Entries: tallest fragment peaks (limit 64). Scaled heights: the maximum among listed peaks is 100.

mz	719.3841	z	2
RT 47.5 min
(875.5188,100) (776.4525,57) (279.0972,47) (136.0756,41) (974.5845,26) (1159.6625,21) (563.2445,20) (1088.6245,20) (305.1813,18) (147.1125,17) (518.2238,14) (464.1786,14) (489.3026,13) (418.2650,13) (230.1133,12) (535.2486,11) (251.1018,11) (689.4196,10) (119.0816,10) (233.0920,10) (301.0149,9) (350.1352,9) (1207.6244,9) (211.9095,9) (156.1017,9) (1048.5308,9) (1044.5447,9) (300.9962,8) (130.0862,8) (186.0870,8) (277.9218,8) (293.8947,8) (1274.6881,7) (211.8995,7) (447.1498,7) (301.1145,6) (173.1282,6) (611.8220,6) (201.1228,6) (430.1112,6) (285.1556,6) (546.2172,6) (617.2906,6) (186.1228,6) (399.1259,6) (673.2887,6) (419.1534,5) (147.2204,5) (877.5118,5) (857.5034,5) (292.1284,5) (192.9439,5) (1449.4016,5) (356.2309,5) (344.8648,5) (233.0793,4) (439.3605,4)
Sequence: YDANVVSK(lac)ALGTK
Conf.: 0.90
Other candidates: nothing close
Calculated mass: 1436.7511 Da
Precursor error: +1.8 ppm
Explained intensity: 69%
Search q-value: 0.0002
Source protein: Coatomer subunit beta' (LOC113207838, A0A6J1SH86)
Protein positions: 492-504
Neutral mass: 1436.754 Da
Ions assigned: 130.0862 y1-NH3 | 136.0756 immonium Y | 147.1125 y1 | 186.0870 int(AN) | 251.1018 a2 | 279.0972 b2 | 285.1556 int(ANV) | 301.1145 int(DAN) | 305.1813 y3 | 350.1352 b3 | 418.2650 y4 | 447.1498 b4-NH3 | 464.1786 b4 | 489.3026 y5 | 535.2486 a5 | 546.2172 b5-NH3 | 563.2445 b5 | 689.4196 y6 | 776.4525 y7 | 857.5034 y8-H2O | 875.5188 y8 | 974.5845 y9 | 1088.6245 y10 | 1159.6625 y11 | 1274.6881 y12

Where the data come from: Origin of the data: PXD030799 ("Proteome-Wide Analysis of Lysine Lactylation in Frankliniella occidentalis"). Origin (species): Frankliniella sp. BIOUG14947-G11. Experimental condition: material: whole insect; extract: anti-lactyllysine immunoaffinity enrichment. For digestion, trypsin was used. Fragmentation by HCD; spectra measured on Q Exactive HF.